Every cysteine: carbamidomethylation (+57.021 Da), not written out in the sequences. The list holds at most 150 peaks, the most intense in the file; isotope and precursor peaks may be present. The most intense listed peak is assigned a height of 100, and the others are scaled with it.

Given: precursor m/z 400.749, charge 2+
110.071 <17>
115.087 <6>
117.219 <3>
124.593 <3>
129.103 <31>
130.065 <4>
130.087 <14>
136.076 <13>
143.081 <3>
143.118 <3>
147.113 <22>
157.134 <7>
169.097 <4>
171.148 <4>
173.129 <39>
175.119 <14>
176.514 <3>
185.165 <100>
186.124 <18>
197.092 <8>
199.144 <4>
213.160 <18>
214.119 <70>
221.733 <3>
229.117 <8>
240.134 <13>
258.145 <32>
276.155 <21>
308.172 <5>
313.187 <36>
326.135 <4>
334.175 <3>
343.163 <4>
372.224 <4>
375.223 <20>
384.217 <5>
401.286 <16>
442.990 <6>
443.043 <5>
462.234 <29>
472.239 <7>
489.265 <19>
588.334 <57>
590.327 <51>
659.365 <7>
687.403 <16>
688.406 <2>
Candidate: IVVNVEK
Confidence: near certain
Not ruled out: none
Modifications: none; Molecular formula: C36H65N9O11; Bond coverage: 6 of 6; Measured neutral mass: 799.483 Da
Peak identities: 185.165 [a2]; 214.119 [VN internal]; 588.334 [y5]; 313.187 [VVN internal]; 258.145 [y2-H2O]; 129.103 [y1-H2O]; 147.113 [y1]; 276.155 [y2]; 375.223 [y3]; 489.265 [y4]; 213.160 [b2]; 186.124 [VN-CO internal]; 687.403 [y6]; 130.087 [y1-NH3]; 229.117 [VE internal]; 472.239 [y4-NH3]; 199.144 [VV internal]; 343.163 [NVE internal]; 171.148 [VV-CO internal]; 688.406 [y6+i]

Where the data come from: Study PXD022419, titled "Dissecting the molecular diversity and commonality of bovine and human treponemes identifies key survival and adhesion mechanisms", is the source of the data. Sample conditions: material: cell pellet. Proteolytic enzyme: trypsin. These spectra were measured on Q Exactive.